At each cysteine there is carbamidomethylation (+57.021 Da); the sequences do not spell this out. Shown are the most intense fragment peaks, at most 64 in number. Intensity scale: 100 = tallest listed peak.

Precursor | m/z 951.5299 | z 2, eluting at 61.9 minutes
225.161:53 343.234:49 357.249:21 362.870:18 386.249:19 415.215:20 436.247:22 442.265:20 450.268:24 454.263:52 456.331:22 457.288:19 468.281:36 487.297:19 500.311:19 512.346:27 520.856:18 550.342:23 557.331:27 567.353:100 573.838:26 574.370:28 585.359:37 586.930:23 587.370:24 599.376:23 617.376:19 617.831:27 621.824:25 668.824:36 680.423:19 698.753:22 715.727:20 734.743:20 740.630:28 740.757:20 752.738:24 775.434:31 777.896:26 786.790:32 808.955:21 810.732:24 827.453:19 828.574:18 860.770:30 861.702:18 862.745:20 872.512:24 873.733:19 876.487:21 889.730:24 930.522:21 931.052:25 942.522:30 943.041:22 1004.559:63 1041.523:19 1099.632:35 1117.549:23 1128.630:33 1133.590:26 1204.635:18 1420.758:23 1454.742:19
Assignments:
- y4, 617.376
- y6 +GT, 775.434
- y7 +T, 876.487
- y8 +Q, 1004.559
- y9 +E, 1133.590
- y10 +A, 1204.635
- b6, 585.359
- b6-H2O, 567.353
- b7-H2O, 680.423
- b14-NH3, 1454.742
- precursor-H2O++, 942.522
- precursor-NH3++, 943.041
- int TLAE, 415.215
Hits:
* VSALLTLAEQTGTWKLK(carb): doubtful, 35%
Neutral mass: 1901.045 Da

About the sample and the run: Digestion: trypsin. Acquired on maXis.